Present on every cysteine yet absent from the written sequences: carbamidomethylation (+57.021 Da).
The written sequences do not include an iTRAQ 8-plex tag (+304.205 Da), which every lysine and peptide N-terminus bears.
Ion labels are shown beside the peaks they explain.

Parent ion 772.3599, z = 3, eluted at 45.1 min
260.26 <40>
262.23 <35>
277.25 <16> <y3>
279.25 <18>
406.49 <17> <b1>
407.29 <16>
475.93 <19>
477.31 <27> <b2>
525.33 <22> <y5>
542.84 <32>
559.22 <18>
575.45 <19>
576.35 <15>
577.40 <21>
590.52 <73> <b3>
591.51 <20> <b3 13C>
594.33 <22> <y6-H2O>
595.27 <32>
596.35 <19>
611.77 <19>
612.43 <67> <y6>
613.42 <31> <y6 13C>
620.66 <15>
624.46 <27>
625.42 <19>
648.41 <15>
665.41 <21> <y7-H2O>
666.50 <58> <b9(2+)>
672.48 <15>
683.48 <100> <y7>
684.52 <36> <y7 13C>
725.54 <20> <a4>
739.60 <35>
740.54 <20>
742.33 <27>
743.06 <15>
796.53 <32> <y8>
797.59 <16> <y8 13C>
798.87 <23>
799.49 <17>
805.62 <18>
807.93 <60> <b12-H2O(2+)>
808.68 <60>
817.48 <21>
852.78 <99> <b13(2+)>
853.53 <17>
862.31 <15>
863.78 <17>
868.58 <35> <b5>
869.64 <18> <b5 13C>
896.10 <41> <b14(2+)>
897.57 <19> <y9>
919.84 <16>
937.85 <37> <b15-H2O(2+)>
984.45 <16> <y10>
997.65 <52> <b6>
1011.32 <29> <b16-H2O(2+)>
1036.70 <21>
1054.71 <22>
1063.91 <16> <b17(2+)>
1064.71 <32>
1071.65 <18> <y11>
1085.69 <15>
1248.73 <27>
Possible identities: {"TALYDESCSSTLASTFSNG": "99%"}
Mods: only the fixed ones; Formula: C90[13C]7H151N24[15N]O38S; Calculated monoisotopic mass: 2314.0578 Da; Precursor error: +0.0 ppm; Cleavages seen: 14 of 18; Protein match: Neuroendocrine convertase 2 (Pcsk2, P28841); Neutral mass: 2314.058 Da; Specificity: one end was not made by the enzyme; Stretches of unproven order: Y4-D5, S7-C8, T15-F16, N18-G19

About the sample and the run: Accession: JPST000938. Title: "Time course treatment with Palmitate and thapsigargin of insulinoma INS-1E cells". Source species: Rattus rattus. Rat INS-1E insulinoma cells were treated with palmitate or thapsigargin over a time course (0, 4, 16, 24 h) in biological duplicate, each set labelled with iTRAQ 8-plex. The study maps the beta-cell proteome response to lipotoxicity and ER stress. Conditions of this sample: material: INS-1E insulinoma cells; strain: INS-1E. The digesting enzyme was trypsin. Fragmentation: CID; instrument: LTQ Orbitrap Velos. Fragments were measured at unit resolution, so match them within 0.5 m/z.